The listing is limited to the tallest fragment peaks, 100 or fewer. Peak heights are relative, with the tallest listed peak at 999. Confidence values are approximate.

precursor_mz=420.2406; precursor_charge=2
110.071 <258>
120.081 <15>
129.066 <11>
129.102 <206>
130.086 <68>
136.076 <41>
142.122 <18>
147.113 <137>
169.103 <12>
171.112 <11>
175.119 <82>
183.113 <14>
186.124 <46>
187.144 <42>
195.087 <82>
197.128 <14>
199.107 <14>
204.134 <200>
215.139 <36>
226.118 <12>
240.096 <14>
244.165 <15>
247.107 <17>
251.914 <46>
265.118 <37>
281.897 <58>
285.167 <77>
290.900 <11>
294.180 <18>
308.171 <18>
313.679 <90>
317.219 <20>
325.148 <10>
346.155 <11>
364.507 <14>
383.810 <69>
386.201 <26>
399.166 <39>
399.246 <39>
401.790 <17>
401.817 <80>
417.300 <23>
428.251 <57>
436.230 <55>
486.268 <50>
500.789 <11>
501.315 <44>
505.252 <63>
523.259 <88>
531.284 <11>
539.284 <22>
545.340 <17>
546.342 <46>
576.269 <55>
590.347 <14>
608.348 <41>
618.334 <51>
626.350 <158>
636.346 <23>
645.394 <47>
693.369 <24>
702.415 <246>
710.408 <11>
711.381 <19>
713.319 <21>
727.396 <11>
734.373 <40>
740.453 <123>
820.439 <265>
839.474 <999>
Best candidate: HGLQSLGK 99%
Modified residues: none
Calculated monoisotopic mass: 838.4661 Da
Precursor neutral mass: 838.467 Da
Fragment ions: H immonium 110.071 | y(1)-18 129.102 | y(1)-17 130.086 | y(1) 147.113 | y(2)-18 186.124 | b(2) 195.087 | y(2) 204.134 | b(3) 308.171 | y(3) 317.219 | internal-GLQS 386.201 | b(4) 436.230 | b(5)-18 505.252 | b(5) 523.259 | a(6) 608.348 | b(6)-18 618.334 | b(6) 636.346 | y(6) 645.394 | b(7) 693.369 | y(7) 702.415 | precursor 839.474

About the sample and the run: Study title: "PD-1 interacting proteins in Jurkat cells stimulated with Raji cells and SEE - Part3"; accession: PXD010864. Taxon: Homo sapiens. Sample details: strain: Jurkat T cells with Raji B cells; material: cell lysate; extract: Strep-Tactin affinity purification of PD-1 complexes. The enzyme used for digestion was trypsin. MS used: Orbitrap Fusion Lumos. Fragment m/z values are singly charged equivalents where a charge could be assigned, and as recorded otherwise.